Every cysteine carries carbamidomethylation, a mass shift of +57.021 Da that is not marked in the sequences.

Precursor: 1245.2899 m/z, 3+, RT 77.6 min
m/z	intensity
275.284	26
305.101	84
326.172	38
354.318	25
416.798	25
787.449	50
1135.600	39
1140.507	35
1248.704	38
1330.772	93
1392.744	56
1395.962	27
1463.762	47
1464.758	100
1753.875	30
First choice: NDGNPATHSFVTSPDLVVAM[Oxidation]SIAGSLSFNPLTDTLK with an M+1 precursor, probability 60%
Labelled peaks: 787.45 = y7+, 1135.60 = y10+, 1248.70 = y11+, 1392.74 = y13+, 1463.76 = y14+, 1140.51 = b11+, 326.17 = int. PDL, 1464.76 = y14+ isotope

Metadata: Biological source: Sordaria macrospora. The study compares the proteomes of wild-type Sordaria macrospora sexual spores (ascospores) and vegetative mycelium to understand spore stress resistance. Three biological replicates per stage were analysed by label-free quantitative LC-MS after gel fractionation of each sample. Recorded for this sample: genotype: wild type; medium: SWG medium. Digested with trypsin. MS instrument: Q Exactive HF | fragmentation: HCD.